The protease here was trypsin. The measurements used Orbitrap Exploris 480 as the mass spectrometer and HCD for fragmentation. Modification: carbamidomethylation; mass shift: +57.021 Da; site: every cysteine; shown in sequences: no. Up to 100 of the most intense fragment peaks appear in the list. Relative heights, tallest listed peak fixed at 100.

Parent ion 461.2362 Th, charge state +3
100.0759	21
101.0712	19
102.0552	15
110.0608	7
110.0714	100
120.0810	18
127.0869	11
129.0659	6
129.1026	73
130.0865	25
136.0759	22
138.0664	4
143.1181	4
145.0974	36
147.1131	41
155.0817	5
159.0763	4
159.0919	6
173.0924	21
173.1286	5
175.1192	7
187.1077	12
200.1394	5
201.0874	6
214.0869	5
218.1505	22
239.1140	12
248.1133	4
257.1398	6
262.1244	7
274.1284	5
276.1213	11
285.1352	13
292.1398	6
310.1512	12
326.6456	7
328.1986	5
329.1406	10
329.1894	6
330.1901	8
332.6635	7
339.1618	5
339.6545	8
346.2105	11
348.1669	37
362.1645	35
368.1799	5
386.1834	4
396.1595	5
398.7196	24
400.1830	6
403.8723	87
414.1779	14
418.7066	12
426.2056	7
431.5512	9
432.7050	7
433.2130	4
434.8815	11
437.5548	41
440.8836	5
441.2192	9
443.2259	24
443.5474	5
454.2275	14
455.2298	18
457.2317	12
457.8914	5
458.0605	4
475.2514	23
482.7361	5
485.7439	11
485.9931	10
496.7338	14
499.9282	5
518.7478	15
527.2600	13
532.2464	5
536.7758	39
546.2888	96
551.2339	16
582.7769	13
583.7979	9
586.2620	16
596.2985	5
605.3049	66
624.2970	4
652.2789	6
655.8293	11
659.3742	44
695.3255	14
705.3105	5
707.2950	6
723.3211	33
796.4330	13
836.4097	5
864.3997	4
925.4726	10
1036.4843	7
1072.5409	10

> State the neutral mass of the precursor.
Subtract 1.00728 from the m/z and multiply the result by 3: 1380.687 Da.

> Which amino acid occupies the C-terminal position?
Lysine, symbol K.

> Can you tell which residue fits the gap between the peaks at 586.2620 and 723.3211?
Gap: 137.0591 | Match: histidine (H) | Residue mass: 137.0589

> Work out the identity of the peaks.
y1 147.11 | y2 218.15 | y3 346.21 | y4 475.25 | y5 546.29 | y6 659.37 | y6^2 330.19 | y7 796.43 | y7^2 398.72 | y8 925.47 | y9 1072.54 | y9^2 536.78 | y10^2 605.30 | y10^3 403.87 | y11^2 655.83 | y11^3 437.55 | b2 173.09 | b3 310.15 | b5 586.26 | b6 723.32 | b6^2 362.16 | b7 836.41 | b7^2 418.71 | b8^2 454.23 | b9 1036.48 | b9^2 518.75 | b10^2 582.78 | y1-H2O 129.10 | y1-NH3 130.09 | y2-H2O 200.14 | y3-H2O 328.20 | y10-H2O^2 596.30 | b2-H2O 155.08 | b3-H2O 292.14 | b6-H2O 705.31 | a2 145.10 | a6 695.33 | precursor-H2O^3 455.23 | AE internal 201.09 | TH internal 239.11 | HF-CO internal 257.14 | HF internal 285.14 | THF internal 386.18 | AEQA internal 400.18 | HFE internal 414.18 | FEHL internal 527.26 | HFEH internal 551.23 | imm. Q 101.07 | imm. E 102.06 | imm. H 110.07 | imm. F 120.08

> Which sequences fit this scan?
{"ATHFEHLAEQAK": "near certain, 99%"}